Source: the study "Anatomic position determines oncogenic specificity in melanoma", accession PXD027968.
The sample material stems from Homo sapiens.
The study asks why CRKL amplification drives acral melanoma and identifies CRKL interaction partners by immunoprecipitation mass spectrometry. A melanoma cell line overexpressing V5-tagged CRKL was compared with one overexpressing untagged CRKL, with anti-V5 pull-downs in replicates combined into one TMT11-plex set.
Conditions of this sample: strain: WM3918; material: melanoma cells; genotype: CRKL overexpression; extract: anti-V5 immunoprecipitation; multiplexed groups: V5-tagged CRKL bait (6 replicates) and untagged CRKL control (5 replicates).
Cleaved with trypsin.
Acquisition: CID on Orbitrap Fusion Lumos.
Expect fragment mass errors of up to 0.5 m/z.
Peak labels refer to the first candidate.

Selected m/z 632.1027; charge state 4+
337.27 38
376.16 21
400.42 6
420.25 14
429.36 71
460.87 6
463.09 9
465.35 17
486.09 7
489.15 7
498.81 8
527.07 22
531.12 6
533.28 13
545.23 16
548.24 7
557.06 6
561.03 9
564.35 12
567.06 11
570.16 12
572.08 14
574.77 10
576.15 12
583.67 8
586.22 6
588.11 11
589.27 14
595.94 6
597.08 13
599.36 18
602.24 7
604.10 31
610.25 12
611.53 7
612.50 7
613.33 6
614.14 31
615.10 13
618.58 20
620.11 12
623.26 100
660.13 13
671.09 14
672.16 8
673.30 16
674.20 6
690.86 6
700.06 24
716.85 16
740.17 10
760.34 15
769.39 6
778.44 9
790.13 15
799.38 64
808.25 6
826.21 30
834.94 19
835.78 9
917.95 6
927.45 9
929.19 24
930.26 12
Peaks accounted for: 429.36 y(6)++; 799.38 y(13)++; 337.27 y(4)++; 700.06 y(11)++; 929.19 b(7)+; 376.16 y(1)+; 834.94 b(14)++; 673.30 y(4)+; 760.34 y(5)+; 671.09 b(5)+; 572.08 b(4)+; 576.15 y(3)+; 930.26 b(7)+ isotope; 778.44 b(13)++; 489.15 y(2)+; 917.95 b(16)-H2O++; 674.20 y(4)+ isotope; 769.39 b(13)-H2O++
First choice: [TMT6plex]-DGGLVEEPTPSPFLPSPSLK[TMT6plex]
Confidence: very high
Precursor error: -0.5 ppm; Backbone bonds with an ion: 11 of 19; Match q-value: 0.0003; Organism: Homo sapiens; Measured neutral mass: 2524.382 Da